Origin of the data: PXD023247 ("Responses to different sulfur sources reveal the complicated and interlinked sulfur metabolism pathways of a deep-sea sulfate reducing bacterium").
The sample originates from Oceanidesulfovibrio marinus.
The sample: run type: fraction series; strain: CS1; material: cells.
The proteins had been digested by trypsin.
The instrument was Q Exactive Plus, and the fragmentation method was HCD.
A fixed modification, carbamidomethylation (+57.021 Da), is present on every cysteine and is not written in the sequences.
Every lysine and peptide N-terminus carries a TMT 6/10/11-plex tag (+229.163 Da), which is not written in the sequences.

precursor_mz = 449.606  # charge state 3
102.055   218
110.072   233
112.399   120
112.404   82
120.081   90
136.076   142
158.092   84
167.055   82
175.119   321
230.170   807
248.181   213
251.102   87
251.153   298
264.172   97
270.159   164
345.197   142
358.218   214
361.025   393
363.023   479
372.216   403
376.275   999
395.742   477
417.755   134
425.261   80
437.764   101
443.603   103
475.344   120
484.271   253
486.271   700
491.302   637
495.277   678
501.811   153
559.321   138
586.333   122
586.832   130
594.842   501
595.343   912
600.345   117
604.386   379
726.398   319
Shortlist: {"DRLELDK": "firm"}
Mods: only the fixed ones
Theoretical neutral mass: 1345.7971 Da
Matched intensity: 46%
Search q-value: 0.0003
Protein match: Beta-phosphoglucomutase (DQK91_13155, A0A6P1ZF19)
Protein positions: 478-484
Neutral mass: 1345.796 Da
Order not fixed by the main ion series: L3-E4
Marked peaks: [(102.06, "imm E"), (230.17, "tag ion"), (251.15, "b_2^2"), (345.20, "b_1"), (372.22, "b_4^2"), (376.28, "y_1"), (443.60, "precursor-H2O^3"), (484.27, "b_2-NH3"), (486.27, "b_6^2"), (491.30, "y_2"), (501.81, "y_6^2"), (604.39, "y_3"), (726.40, "b_4-NH3")]